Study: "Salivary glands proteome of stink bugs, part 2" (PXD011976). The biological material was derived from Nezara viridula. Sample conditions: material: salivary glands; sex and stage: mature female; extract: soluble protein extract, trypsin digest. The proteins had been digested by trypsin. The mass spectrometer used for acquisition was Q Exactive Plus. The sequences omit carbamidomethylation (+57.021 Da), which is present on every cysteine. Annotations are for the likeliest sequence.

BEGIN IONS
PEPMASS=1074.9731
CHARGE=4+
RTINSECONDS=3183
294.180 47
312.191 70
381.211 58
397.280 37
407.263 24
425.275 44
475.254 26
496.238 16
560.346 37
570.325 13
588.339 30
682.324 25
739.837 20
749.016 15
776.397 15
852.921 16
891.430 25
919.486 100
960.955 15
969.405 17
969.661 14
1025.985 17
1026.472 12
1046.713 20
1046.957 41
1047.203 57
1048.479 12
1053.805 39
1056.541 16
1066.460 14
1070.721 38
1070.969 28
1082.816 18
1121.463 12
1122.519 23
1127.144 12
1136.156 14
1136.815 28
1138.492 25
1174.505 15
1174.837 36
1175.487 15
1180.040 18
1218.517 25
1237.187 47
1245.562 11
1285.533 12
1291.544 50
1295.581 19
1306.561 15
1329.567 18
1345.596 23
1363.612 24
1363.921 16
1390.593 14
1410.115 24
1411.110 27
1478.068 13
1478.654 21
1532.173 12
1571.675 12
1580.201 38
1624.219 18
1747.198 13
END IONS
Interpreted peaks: 919.486: y8; 312.191: b3; 381.211: y3; 1291.544: y33^3; 294.180: b3-18; 1237.187: y32^3; 425.275: b4; 1053.805: y27^3; 1580.201: y27^2; 1070.721: p-17^4; 397.280: a4; 560.346: a5; 1174.837: y30^3 M+1; 588.339: b5; 1070.969: p-17^4 M+1; 475.254: int. PTIY; 682.324: y11^2; 891.430: b8; 1138.492: b10; 1410.115: b25^2; 407.263: b4-18; 1122.519: y19^2; 1345.596: y23^2; 1478.654: b13; 739.837: y12^2; 1082.816: y28^3; 1180.040: y20^2; 852.921: y14^2; 496.238: y4; 1056.541: y9; 776.397: b7; 1174.505: y30^3; 960.955: y16^2; 1136.156: y29^3; 570.325: b5-18; 1571.675: y27-17^2
ID: LPTIYGMDCSPGWETTEDGHETDLIDCFHPNIVDYAK (very high, 98%)
Monoisotopic mass: 4295.8762 Da
Bond coverage: 19 of 36
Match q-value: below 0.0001
Species: Nezara viridula
Precursor neutral mass: 4295.863 Da
Order not shown by the fragments: L1-T3, G6-M7, P11-W13, T15-E17, G19-E21, T22-D23, C27-F28, P30-V33, Y35-K37